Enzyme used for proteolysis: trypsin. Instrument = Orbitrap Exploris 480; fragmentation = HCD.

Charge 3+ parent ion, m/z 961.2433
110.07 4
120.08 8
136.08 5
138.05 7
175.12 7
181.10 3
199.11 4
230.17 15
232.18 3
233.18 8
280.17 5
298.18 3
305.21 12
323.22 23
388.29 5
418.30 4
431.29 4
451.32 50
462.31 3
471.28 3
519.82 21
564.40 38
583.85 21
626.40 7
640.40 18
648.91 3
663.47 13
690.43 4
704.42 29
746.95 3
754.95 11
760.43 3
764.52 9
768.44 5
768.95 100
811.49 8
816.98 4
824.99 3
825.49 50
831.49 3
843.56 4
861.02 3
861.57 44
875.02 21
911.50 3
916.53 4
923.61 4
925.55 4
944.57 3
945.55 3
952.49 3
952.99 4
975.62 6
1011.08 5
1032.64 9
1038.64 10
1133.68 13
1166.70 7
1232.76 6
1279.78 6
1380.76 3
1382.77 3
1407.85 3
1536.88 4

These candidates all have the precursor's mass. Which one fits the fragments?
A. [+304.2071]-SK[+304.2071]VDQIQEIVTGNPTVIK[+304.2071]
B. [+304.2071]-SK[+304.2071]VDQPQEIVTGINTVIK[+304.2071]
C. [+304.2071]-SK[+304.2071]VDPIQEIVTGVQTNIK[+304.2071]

Best fit: A

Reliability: 0.99
Peak annotations: 451.32 y1, 564.40 y2, 663.47 y3, 764.52 y4, 861.57 y5, 431.29 y5++, 975.62 y6, 1032.64 y7, 1133.68 y8, 1232.76 y9, 923.61 b3, 462.31 b3++, 1038.64 b4, 519.82 b4++, 1166.70 b5, 583.85 b5++, 1279.78 b6, 640.40 b6++, 1407.85 b7, 704.42 b7++, 1536.88 b8, 768.95 b8++, 825.49 b9++, 875.02 b10++, 925.55 b11++, 1011.08 b13++, 843.56 y5-H2O, 760.43 b8-NH3++, 816.98 b9-NH3++, 916.53 b11-H2O++, 181.10 int. PT-H2O, 199.11 int. PT, 280.17 int. PTV-H2O, 298.18 int. PTV, 305.21 tag ion